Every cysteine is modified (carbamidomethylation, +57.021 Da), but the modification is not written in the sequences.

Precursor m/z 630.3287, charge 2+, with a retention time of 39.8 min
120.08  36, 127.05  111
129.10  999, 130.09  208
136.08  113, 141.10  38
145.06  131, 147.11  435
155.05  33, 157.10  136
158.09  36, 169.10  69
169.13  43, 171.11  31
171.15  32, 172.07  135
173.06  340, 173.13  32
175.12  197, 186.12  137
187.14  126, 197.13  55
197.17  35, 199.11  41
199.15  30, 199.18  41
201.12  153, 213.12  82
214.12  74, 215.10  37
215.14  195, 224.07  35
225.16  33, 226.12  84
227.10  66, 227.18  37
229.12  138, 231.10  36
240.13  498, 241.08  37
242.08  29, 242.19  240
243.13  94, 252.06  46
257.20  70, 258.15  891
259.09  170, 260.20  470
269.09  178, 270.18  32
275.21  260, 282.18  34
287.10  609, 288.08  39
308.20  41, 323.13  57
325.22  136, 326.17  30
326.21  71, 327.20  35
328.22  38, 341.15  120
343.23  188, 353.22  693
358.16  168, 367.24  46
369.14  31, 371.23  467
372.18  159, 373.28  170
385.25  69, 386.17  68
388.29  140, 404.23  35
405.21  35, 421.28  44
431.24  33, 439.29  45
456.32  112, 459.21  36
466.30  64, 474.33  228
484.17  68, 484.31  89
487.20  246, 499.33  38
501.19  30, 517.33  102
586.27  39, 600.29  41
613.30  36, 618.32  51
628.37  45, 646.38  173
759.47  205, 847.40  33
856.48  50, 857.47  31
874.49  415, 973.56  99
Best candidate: DGNVDIEELKK
Reliability: very strong
Other candidates: none
PTMs: none
Chemical formula: C53H90N14O21
Monoisotopic mass: 1258.6405 Da
Mass error: +1.9 ppm
Share of listed intensity explained: 43%
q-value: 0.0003
From protein: Probable glycine dehydrogenase (decarboxylating) subunit 2 (gcvPB, P62031)
Fragment ions:
m/z 129.10: y1-H2O+
m/z 130.09: y1-NH3+
m/z 145.06: a2+
m/z 147.11: y1+
m/z 155.05: b2-H2O+
m/z 173.06: b2+
m/z 257.20: y2-H2O+
m/z 269.09: b3-H2O+
m/z 275.21: y2+
m/z 287.10: b3+
m/z 358.16: internal-DIE
m/z 369.14: b4-NH3+
m/z 371.23: y6-H2O++
m/z 372.18: internal-IEE
m/z 386.17: b4+
m/z 388.29: y3+
m/z 484.17: b5-NH3+
m/z 487.20: internal-DIEE
m/z 499.33: y4-H2O+
m/z 501.19: b5+
m/z 517.33: y4+
m/z 628.37: y5-H2O+
m/z 646.38: y5+
m/z 759.47: y6+
m/z 856.48: y7-H2O+
m/z 857.47: y7-NH3+
m/z 874.49: y7+
m/z 973.56: y8+

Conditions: The sample material stems from Treponema denticola ATCC 35405. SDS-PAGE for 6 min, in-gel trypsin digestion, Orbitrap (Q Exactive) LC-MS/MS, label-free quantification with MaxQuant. Sample conditions: strain: ATCC 35405. Enzyme used for proteolysis: trypsin. MS instrument: Q Exactive | fragmentation: HCD.